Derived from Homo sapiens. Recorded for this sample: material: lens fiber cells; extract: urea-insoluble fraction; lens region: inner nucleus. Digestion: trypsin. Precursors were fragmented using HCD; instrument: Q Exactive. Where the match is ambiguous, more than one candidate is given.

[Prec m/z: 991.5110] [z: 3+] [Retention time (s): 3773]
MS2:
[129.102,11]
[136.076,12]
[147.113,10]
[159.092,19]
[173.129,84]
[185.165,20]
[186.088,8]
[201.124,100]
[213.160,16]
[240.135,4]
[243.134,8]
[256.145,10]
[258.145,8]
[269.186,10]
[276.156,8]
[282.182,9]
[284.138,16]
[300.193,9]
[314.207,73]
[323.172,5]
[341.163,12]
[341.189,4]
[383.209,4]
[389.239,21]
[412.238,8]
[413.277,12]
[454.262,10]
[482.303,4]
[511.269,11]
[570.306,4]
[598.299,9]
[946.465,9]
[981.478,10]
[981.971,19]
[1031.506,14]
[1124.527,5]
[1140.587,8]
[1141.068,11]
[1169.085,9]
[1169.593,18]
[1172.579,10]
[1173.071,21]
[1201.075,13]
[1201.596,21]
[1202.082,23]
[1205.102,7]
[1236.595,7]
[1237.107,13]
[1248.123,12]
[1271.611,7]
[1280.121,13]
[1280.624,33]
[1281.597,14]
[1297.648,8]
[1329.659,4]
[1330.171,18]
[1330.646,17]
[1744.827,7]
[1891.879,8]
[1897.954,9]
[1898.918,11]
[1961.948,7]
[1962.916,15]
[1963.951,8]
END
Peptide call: SIIVSAGPWVAFEQ[Deamidated]SNFRGEM[Oxidation]FILEK
Confidence: about even, 50%
Not ruled out: SIIVSAGPWVAFEQSN[Deamidated]FRGEM[Oxidation]FILEK [about even, 45%]
Organism: Homo sapiens
Peak labels for the first candidate: 129.10 -> y1-H2O | 147.11 -> y1 | 159.09 -> Imm-W | 173.13 -> a2 | 185.17 -> int IV-CO | 201.12 -> b2 | 213.16 -> int IV | 243.13 -> int LE | 256.15 -> int PW-CO | 258.15 -> y2-H2O | 276.16 -> y2 | 282.18 -> int IVS-H2O | 284.14 -> int PW | 300.19 -> int IVS | 314.21 -> b3 | 341.16 -> int GPW | 383.21 -> int PWV | 389.24 -> y3 | 413.28 -> b4 | 482.30 -> b5-H2O | 946.47 -> y15(2+) | 981.97 -> y16(2+) | 1031.51 -> y17(2+) | 1124.53 -> y18(2+) | 1141.07 -> y19-CH4SO(2+) | 1173.07 -> y19(2+) | 1201.60 -> y20(2+) | 1205.10 -> y21-CH4SO(2+) | 1237.11 -> y21(2+) | 1271.61 -> y22-H2O(2+) | 1280.62 -> y22(2+) | 1330.17 -> y23(2+) | 1744.83 -> y14 | 1891.88 -> y15 | 1962.92 -> y16